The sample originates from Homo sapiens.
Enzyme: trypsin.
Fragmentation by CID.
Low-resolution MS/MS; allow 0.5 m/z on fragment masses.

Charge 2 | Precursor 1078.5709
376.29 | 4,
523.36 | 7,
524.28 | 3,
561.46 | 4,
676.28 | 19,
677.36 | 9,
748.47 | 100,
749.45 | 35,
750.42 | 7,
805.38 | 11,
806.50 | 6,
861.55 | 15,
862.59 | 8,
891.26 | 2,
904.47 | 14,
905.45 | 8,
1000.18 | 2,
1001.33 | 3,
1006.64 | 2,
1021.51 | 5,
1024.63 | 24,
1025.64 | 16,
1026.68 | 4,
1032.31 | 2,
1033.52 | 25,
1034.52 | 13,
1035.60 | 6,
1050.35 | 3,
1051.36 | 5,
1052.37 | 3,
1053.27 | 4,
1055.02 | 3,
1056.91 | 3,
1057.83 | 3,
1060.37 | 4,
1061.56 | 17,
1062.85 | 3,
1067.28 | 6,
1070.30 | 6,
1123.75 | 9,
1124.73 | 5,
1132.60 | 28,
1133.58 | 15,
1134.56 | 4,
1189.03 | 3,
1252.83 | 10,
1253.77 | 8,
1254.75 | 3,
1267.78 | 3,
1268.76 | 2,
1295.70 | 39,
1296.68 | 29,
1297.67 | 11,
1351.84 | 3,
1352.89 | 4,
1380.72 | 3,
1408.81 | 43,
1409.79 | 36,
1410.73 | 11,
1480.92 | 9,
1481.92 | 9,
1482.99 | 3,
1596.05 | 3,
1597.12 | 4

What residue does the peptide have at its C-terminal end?
Lysine (K).

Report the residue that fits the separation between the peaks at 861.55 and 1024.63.
Gap: 163.08 | Match: tyrosine (Y) | Residue mass: 163.06

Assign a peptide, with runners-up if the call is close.
1. [TMT6plex]-MAEDEVEVYIPQFK[TMT6plex] (99%)

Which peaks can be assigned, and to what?
376.29 = y1+, 523.36 = y2+, 748.47 = y4+, 861.55 = y5+, 1024.63 = y6+, 1123.75 = y7+, 1252.83 = y8+, 1351.84 = y9+, 1480.92 = y10+, 1596.05 = y11+, 561.46 = b3+, 676.28 = b4+, 805.38 = b5+, 904.47 = b6+, 1033.52 = b7+, 1132.60 = b8+, 1295.70 = b9+, 1408.81 = b10+, 1006.64 = y6-H2O+, 1380.72 = a10+, 524.28 = y2+ isotope, 677.36 = b4+ isotope, 749.45 = y4+ isotope, 806.50 = b5+ isotope, 862.59 = y5+ isotope, 905.45 = b6+ isotope, 1025.64 = y6+ isotope, 1034.52 = b7+ isotope, 1124.73 = y7+ isotope, 1133.58 = b8+ isotope, 1253.77 = y8+ isotope, 1296.68 = b9+ isotope, 1409.79 = b10+ isotope, 1481.92 = y10+ isotope

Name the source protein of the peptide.
Plasminogen activator inhibitor 2 (SERPINB2, P05120), residues 300 to 313.